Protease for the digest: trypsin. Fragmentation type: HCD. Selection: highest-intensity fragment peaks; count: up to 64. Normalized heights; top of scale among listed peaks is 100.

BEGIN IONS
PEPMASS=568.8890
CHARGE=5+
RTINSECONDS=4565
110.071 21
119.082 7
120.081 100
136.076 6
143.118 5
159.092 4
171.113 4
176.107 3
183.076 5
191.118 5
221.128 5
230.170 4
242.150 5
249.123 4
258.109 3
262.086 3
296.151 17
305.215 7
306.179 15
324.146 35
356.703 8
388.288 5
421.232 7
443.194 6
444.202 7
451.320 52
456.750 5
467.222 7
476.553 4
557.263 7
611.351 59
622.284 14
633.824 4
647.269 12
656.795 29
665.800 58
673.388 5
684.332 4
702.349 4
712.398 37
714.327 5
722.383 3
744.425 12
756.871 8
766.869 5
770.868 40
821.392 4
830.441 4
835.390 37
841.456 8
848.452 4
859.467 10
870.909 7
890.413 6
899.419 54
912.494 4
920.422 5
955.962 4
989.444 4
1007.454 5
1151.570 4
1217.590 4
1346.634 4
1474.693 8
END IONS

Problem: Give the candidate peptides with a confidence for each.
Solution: {"HWHADLRPDDSPLEAGLAFTC(+57.02)K(+304.21)": "99%"}

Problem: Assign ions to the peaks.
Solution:
110.071,imm H
120.081,imm F
143.118,internal GL-CO
159.092,imm W
171.113,internal GL
221.128,internal FT-CO
242.150,internal AGL
249.123,internal FT
258.109,internal EAG
262.086,internal TC(+57.02)
296.151,a2
305.215,whole tag
306.179,y2(2+)
324.146,b2
356.703,y3(2+)
421.232,y4-H2O(2+)
443.194,b3-H2O
444.202,b11(3+)
451.320,y1
456.750,y5-H2O(2+)
476.553,b12(3+)
557.263,b14(3+)
611.351,y2
622.284,b10(2+)
647.269,b5
656.795,b11-H2O(2+)
665.800,b11(2+)
712.398,y3
714.327,b12(2+)
770.868,b13(2+)
835.390,b14(2+)
841.456,y4-H2O
859.467,y4
870.909,b15(2+)
890.413,b16-H2O(2+)
899.419,b16(2+)
912.494,y5-H2O
955.962,b17(2+)

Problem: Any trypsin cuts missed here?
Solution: Missed sites: 0.